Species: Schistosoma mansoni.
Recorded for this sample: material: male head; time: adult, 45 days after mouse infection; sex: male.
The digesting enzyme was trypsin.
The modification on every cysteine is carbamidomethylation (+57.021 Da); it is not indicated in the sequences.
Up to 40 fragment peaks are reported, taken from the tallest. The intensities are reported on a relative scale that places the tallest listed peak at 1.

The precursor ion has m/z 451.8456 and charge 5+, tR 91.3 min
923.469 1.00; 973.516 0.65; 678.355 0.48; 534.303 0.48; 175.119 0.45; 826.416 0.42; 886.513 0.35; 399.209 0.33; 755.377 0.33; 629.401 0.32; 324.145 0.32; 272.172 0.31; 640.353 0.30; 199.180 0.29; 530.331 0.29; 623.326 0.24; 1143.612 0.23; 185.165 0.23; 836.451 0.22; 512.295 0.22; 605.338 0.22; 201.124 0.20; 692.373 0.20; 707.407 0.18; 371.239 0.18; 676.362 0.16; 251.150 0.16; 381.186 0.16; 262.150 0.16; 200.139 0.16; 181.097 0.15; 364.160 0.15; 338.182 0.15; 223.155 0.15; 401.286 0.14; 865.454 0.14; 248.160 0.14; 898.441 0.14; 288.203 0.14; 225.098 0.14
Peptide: KDHIFLQLSHLPADQLHSR (confidence 0.99)
Theoretical neutral mass: 2254.1971 Da
Precursor error: -2.4 ppm
Share of listed intensity explained: 49%
Bonds covered: 9 of 18
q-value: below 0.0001
Measured neutral mass: 2254.192 Da
Residues whose order the peaks leave open: K1-H3, I4-L11
Ion assignments:
923.469,y8
678.355,y12-H2O^2
175.119,y1
826.416,y7
399.209,y3
755.377,y6
640.353,y5
623.326,b5-H2O
512.295,y4
201.124,internal LS
251.150,internal HI
381.186,b3
262.150,y2
364.160,b3-NH3
338.182,internal LSH
223.155,internal HI-CO
865.454,b7-NH3
225.098,internal SH
Probably co-isolated: WHPEISAYVPR [z=3] - y2 272.172, b2 324.145, y3 371.239, y4 534.303, y5 605.338, y6 692.373